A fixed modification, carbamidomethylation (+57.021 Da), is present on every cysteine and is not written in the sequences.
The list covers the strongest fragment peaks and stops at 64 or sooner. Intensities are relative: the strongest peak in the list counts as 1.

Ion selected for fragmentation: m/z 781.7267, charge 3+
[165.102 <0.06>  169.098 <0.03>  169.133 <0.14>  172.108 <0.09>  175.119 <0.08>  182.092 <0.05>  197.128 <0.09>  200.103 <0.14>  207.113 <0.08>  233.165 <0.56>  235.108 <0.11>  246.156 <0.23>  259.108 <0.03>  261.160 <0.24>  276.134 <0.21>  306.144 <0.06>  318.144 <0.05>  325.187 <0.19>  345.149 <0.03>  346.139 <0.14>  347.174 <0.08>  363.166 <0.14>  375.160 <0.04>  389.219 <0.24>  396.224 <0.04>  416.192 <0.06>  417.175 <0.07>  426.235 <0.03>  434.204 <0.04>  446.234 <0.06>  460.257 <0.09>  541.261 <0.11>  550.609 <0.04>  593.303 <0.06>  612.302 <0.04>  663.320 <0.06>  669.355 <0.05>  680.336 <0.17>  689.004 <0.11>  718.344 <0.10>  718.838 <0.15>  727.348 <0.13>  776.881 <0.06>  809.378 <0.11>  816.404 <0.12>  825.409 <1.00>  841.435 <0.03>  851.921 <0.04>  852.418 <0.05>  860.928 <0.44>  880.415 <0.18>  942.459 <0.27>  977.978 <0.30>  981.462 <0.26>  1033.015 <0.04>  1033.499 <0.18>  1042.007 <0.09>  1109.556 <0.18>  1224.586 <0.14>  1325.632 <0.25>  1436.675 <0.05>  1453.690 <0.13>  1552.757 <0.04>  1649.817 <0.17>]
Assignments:
* 175.12 = y1 +R
* 246.16 = y2 +A
* 446.23 = y4 +AE
* 593.30 = y5 +F
* 680.34 = y6 +S
* 809.38 = y7 +E
* 880.42 = y8 +A
* 981.46 = y9 +T
* 1109.56 = y10 +K
* 1224.59 = y11 +D
* 1325.63 = y12 +T
* 663.32 = y12(2+)
* 1453.69 = y13 +Q
* 727.35 = y13(2+)
* 1552.76 = y14 +V
* 776.88 = y14(2+)
* 1649.82 = y15 +P
* 825.41 = y15(2+)
* 860.93 = y16(2+) +A
* 942.46 = y17(2+) +Y
* 977.98 = y18(2+) +A
* 1042.01 = y19(2+) +Q
* 261.16 = b2 +LF
* 389.22 = b3 +Q
* 460.26 = b4 +A
* 1436.68 = y13-17
* 718.34 = y13-18(2+)
* 718.84 = y13-17(2+)
* 816.40 = y15-18(2+)
* 851.92 = y16-18(2+)
* 852.42 = y16-17(2+)
* 1033.50 = y19-17(2+)
* 233.17 = a2
* 169.10 = int. AP
* 169.13 = int. PV-28
* 172.11 = int. QA-28
* 197.13 = int. PV
* 200.10 = int. QA
* 207.11 = int. AY-28
* 235.11 = int. AY
* 276.13 = int. FQ
* 306.14 = int. AYA
* 325.19 = int. PVQ
* 347.17 = int. FQA
* 363.17 = int. QAY
* 396.22 = int. APVQ
* 426.24 = int. PVQT
* 434.20 = int. QAYA
* 541.26 = int. PVQTD
* 669.36 = int. PVQTDK
ID: LFQAYAPVQTDKTAESFAEAR
Confidence: 0.99
Modifications: none
Monoisotopic mass: 2342.1543 Da
Precursor error: +1.7 ppm
Intensity explained: 91%
Protein match: M16 family peptidase (CCNA_02661, A0A0H3CB39)
Organism: Caulobacter vibrioides
Order not shown by the fragments: L1-F2, A18-E19

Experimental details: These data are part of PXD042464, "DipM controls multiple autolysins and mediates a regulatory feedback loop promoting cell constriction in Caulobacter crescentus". The sample was sourced from Caulobacter vibrioides. The sample: strain: NA1000 derivative; material: cells; extract: anti-FLAG co-immunoprecipitation after formaldehyde crosslinking. Proteins were subjected to digestion with trypsin. How were the spectra acquired? On Q Exactive Plus, using HCD.